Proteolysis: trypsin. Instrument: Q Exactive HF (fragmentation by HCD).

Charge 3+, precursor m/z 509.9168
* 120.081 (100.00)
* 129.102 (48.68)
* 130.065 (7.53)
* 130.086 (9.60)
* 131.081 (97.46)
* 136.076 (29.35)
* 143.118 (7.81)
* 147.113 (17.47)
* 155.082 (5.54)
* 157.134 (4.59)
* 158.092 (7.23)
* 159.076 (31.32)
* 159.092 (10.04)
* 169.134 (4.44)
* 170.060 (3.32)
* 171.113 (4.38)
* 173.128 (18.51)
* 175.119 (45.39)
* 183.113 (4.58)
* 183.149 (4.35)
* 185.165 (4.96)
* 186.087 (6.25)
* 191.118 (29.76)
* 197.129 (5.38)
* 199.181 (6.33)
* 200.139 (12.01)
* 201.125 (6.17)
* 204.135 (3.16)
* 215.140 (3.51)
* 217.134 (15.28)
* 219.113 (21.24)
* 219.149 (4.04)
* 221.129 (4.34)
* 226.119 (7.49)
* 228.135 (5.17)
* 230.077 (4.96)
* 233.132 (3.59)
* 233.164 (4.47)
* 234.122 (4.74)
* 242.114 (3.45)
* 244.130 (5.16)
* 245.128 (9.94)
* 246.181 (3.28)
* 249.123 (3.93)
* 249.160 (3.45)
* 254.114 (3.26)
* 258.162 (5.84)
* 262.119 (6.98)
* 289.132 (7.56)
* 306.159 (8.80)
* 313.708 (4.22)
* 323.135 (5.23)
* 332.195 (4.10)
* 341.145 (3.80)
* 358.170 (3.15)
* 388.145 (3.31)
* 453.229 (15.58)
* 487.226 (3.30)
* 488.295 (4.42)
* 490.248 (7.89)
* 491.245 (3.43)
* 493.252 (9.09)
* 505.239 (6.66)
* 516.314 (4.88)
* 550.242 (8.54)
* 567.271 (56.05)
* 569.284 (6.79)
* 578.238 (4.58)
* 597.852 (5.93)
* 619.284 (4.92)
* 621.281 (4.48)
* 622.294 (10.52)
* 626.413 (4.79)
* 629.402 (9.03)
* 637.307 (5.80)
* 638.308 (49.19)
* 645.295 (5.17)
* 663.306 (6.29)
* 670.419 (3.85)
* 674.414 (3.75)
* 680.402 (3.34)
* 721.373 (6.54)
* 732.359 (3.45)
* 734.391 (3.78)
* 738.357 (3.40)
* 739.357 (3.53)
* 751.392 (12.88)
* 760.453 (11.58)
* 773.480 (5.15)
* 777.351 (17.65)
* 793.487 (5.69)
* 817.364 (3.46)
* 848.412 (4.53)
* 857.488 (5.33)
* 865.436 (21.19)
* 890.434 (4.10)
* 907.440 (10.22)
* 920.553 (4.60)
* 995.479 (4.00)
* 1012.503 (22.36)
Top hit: SANDKFNLANFMR
Reliability: 0.99
Modifications: none
Chemical formula: C66H102N20O20S
Calculated mass: 1526.7300 Da
Explained intensity: 53%
Backbone bonds with an ion: 10 of 12
Fragment annotation:
- 175.12: y1
- 306.16: y2
- 453.23: y3
- 567.27: y4
- 638.31: y5
- 751.39: y6
- 865.44: y7
- 1012.50: y8
- 159.08: b2
- 388.15: b4
- 663.31: b6
- 777.35: b7
- 890.43: b8
- 158.09: y1-NH3
- 289.13: y2-NH3
- 550.24: y4-NH3
- 621.28: y5-NH3
- 848.41: y7-NH3
- 995.48: y8-NH3
- 645.30: b6-H2O
- 131.08: a2
- 186.09: internal AN
- 200.14: internal NL-CO
- 228.14: internal NL
- 230.08: internal ND
- 234.12: internal FN-CO
- 244.13: internal DK
- 262.12: internal FN
- 358.17: internal NDK
- 505.24: internal NDKF
- 120.08: Imm-F